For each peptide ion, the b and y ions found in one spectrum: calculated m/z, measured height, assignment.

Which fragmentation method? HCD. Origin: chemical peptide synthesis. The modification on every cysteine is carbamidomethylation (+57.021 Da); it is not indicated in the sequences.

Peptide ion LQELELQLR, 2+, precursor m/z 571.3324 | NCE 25
Mz 175.119 Int 60 (y1)
Mz 242.150 Int 899 (b2)
Mz 288.203 Int 80 (y2)
Mz 371.193 Int 300 (b3)
Mz 386.240 Int 10 (y6(2+))
Mz 416.262 Int 120 (y3)
Mz 484.277 Int 70 (b4)
Mz 514.790 Int 150 (y8(2+))
Mz 529.346 Int 220 (y4)
Mz 613.319 Int 40 (b5)
Mz 658.388 Int 280 (y5)
Mz 726.403 Int 10 (b6)
Mz 771.472 Int 310 (y6)
Mz 854.462 Int 10 (b7)
Mz 900.515 Int 999 (y7)
Mz 1028.573 Int 30 (y8)

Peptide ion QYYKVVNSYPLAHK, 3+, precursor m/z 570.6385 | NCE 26
Mz 147.113 Int 599 (y1)
Mz 283.176 Int 999 (y5(2+))
Mz 284.172 Int 200 (y2)
Mz 355.209 Int 200 (y3)
Mz 465.246 Int 200 (y8(2+))
Mz 628.362 Int 200 (y11(2+))
Mz 709.893 Int 799 (y12(2+))
Mz 728.409 Int 200 (y6)
Mz 791.425 Int 400 (y13(2+))
Mz 815.441 Int 400 (y7)
Mz 929.484 Int 400 (y8)

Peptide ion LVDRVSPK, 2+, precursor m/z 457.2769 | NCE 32
Mz 147.113 Int 120 (y1)
Mz 213.160 Int 160 (b2)
Mz 244.166 Int 589 (y2)
Mz 292.182 Int 10 (b5(2+))
Mz 293.687 Int 70 (y5(2+))
Mz 328.187 Int 40 (b3)
Mz 331.198 Int 100 (y3)
Mz 335.698 Int 70 (b6(2+))
Mz 351.201 Int 20 (y6(2+))
Mz 384.224 Int 30 (b7(2+))
Mz 400.735 Int 180 (y7(2+))
Mz 430.266 Int 20 (y4)
Mz 484.288 Int 180 (b4)
Mz 583.356 Int 120 (b5)
Mz 586.367 Int 120 (y5)
Mz 670.388 Int 999 (b6)
Mz 701.394 Int 719 (y6)
Mz 767.441 Int 10 (b7)
Mz 800.462 Int 430 (y7)

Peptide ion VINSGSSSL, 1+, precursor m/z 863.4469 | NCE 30
Mz 213.160 Int 999 (b2)
Mz 219.134 Int 410 (y2)
Mz 306.166 Int 230 (y3)
Mz 327.203 Int 949 (b3)
Mz 414.235 Int 430 (b4)
Mz 471.256 Int 260 (b5)
Mz 537.251 Int 579 (y6)
Mz 558.288 Int 430 (b6)
Mz 651.294 Int 599 (y7)

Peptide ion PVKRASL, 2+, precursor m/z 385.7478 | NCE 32
Mz 132.102 Int 30 (y1)
Mz 197.128 Int 80 (b2)
Mz 219.134 Int 20 (y2)
Mz 320.200 Int 40 (b6(2+))
Mz 337.221 Int 40 (y6(2+))
Mz 446.272 Int 100 (y4)
Mz 481.325 Int 10 (b4)
Mz 574.367 Int 999 (y5)
Mz 639.394 Int 20 (b6)
Mz 673.436 Int 949 (y6)

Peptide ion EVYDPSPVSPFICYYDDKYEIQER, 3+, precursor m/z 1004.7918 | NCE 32
Mz 175.119 Int 155 (y1)
Mz 229.118 Int 752 (b2)
Mz 304.162 Int 62 (y2)
Mz 392.182 Int 51 (b3)
Mz 432.220 Int 206 (y3)
Mz 483.256 Int 21 (y7(2+))
Mz 507.209 Int 155 (b4)
Mz 540.770 Int 41 (y8(2+))
Mz 545.304 Int 216 (y4)
Mz 598.283 Int 21 (y9(2+))
Mz 604.261 Int 21 (b5)
Mz 674.347 Int 185 (y5)
Mz 679.815 Int 31 (y10(2+))
Mz 691.293 Int 41 (b6)
Mz 761.346 Int 41 (y11(2+))
Mz 837.410 Int 247 (y6)
Mz 841.362 Int 185 (y12(2+))
Mz 897.904 Int 155 (y13(2+))
Mz 965.505 Int 330 (y7)
Mz 971.438 Int 82 (y14(2+))
Mz 1019.964 Int 999 (y15(2+))
Mz 1063.480 Int 886 (y16(2+))
Mz 1080.532 Int 258 (y8)
Mz 1113.015 Int 124 (y17(2+))
Mz 1161.541 Int 741 (y18(2+))
Mz 1195.559 Int 185 (y9)
Mz 1205.057 Int 175 (y19(2+))
Mz 1253.583 Int 494 (y20(2+))
Mz 1311.097 Int 31 (y21(2+))
Mz 1358.622 Int 268 (y10)
Mz 1392.629 Int 10 (y22(2+))
Mz 1521.686 Int 196 (y11)
Mz 1681.716 Int 340 (y12)
Mz 1794.800 Int 82 (y13)
Mz 1941.869 Int 21 (y14)

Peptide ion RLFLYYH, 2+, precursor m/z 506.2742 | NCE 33
Mz 156.077 Int 999 (y1)
Mz 270.192 Int 10 (b2)
Mz 319.140 Int 160 (y2)
Mz 417.261 Int 50 (b3)
Mz 482.203 Int 30 (y3)
Mz 530.345 Int 230 (b4)
Mz 693.408 Int 440 (b5)
Mz 856.472 Int 310 (b6)

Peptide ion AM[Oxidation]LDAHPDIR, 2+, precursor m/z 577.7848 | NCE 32
Mz 175.119 Int 80 (y1)
Mz 219.080 Int 260 (b2)
Mz 288.203 Int 999 (y2)
Mz 319.174 Int 40 (y5(2+))
Mz 332.164 Int 30 (b3)
Mz 354.693 Int 40 (y6(2+))
Mz 403.230 Int 20 (y3)
Mz 412.206 Int 40 (y7(2+))
Mz 447.191 Int 50 (b4)
Mz 468.749 Int 90 (y8(2+))
Mz 500.283 Int 370 (y4)
Mz 518.228 Int 30 (b5)
Mz 542.266 Int 50 (y9(2+))
Mz 637.342 Int 180 (y5)
Mz 655.287 Int 90 (b6)
Mz 708.379 Int 230 (y6)
Mz 823.406 Int 250 (y7)
Mz 867.367 Int 140 (b8)
Mz 936.490 Int 300 (y8)

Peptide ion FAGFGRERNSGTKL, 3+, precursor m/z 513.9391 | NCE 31
Mz 132.102 Int 260 (y1)
Mz 219.113 Int 160 (b2)
Mz 260.197 Int 50 (y2)
Mz 276.134 Int 20 (b3)
Mz 388.225 Int 20 (y7(2+))
Mz 461.238 Int 30 (b8(2+))
Mz 505.298 Int 40 (y5)
Mz 518.260 Int 20 (b9(2+))
Mz 559.307 Int 20 (y10(2+))
Mz 590.286 Int 40 (b11(2+))
Mz 632.841 Int 30 (y11(2+))
Mz 636.325 Int 20 (b6)
Mz 640.810 Int 420 (b12(2+))
Mz 661.352 Int 579 (y12(2+))
Mz 696.871 Int 500 (y13(2+))
Mz 704.858 Int 999 (b13(2+))
Mz 765.368 Int 10 (b7)

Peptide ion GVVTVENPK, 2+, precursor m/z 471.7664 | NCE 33
Mz 147.113 Int 480 (y1)
Mz 157.097 Int 470 (b2)
Mz 244.166 Int 849 (y2)
Mz 256.166 Int 140 (b3)
Mz 344.187 Int 30 (y6(2+))
Mz 357.213 Int 50 (b4)
Mz 358.208 Int 330 (y3)
Mz 487.251 Int 310 (y4)
Mz 586.320 Int 579 (y5)
Mz 687.367 Int 999 (y6)
Mz 786.436 Int 360 (y7)

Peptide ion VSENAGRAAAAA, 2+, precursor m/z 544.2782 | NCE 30
Mz 161.092 Int 899 (y2)
Mz 187.108 Int 629 (b2)
Mz 232.129 Int 170 (y3)
Mz 393.199 Int 300 (b8(2+))
Mz 428.717 Int 639 (b9(2+))
Mz 451.228 Int 110 (y10(2+))
Mz 464.236 Int 420 (b10(2+))
Mz 501.230 Int 160 (b5)
Mz 530.305 Int 80 (y6)
Mz 587.326 Int 729 (y7)
Mz 658.363 Int 509 (y8)
Mz 714.353 Int 100 (b7)
Mz 772.406 Int 969 (y9)
Mz 785.390 Int 100 (b8)
Mz 856.427 Int 509 (b9)
Mz 901.449 Int 899 (y10)
Mz 927.464 Int 999 (b10)
Mz 988.481 Int 749 (y11)
Mz 998.501 Int 100 (b11)